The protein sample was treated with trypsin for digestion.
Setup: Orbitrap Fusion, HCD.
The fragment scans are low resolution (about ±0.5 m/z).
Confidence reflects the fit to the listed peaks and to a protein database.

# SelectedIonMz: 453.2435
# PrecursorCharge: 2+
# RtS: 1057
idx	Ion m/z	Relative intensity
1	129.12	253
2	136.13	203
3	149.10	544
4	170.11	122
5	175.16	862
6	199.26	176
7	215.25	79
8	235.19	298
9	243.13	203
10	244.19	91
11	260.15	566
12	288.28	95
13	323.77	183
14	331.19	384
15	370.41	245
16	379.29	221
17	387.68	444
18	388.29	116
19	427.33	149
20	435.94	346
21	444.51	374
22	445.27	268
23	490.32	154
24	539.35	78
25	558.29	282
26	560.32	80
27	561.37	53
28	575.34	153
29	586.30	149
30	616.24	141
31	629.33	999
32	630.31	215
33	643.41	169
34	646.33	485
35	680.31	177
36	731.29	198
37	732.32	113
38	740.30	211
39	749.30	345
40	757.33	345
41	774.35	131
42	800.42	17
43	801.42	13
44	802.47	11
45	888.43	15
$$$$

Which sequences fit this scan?
MQALMRR
Estimated probability: 99%
Other possibilities: n/a

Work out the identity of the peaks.
y1+ at 175.16; b2+ at 260.15; y5+ at 646.33; y6++ at 387.68; b3+ or y2+ at 331.19; precursor-H2O++ at 444.51; b5-NH3+ or y4-NH3+ at 558.29; b2-NH3+ at 243.13; b6+ at 731.29; y5++ at 323.77; y4+ or b5+ at 575.34; b4-NH3+ at 427.33; y6+ at 774.35; b6+ isotope at 732.32; y4++ at 288.28

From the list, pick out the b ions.
b2 and b6.